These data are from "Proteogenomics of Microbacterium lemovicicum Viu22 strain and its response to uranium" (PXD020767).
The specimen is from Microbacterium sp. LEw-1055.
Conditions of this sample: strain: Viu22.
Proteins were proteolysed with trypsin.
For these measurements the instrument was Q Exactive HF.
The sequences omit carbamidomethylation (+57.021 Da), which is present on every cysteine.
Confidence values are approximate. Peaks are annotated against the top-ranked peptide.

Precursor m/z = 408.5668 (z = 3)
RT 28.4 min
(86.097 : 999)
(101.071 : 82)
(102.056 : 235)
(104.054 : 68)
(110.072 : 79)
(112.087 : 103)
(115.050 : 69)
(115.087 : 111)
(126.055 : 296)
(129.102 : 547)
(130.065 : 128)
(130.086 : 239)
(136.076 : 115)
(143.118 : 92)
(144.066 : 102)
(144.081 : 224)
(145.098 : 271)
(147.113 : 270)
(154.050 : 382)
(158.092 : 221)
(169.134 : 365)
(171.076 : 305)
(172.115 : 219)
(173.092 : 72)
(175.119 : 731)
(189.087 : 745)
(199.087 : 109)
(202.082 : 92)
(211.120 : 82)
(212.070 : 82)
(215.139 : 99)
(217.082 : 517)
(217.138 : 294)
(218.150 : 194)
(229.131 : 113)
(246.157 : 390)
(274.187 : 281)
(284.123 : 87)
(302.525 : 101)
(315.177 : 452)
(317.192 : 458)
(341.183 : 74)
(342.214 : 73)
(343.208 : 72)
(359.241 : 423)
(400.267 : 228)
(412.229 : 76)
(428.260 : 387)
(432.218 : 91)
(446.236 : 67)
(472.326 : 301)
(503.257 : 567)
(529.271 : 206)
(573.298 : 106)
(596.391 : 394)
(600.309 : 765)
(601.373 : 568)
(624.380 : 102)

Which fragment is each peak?
86.097 immonium L/I, 102.056 immonium E, 112.087 immonium R-NH3, 158.092 b(3)^2+, 229.131 y(2)-NH3, 246.157 y(2), 284.123 int. PGE, 315.177 b(3), 317.192 y(3), 400.267 a(4), 428.260 b(4), 446.236 y(4), 503.257 y(5), 596.391 a(6), 600.309 y(6), 624.380 b(6)

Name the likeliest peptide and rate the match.
TGRIPVPGEARA, 99%

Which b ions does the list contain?
b3, b4 and b6.

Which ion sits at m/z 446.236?
Ion: y(4). m/z: 446.236. Corresponds to the last 4 residues (EARA), charge 1+.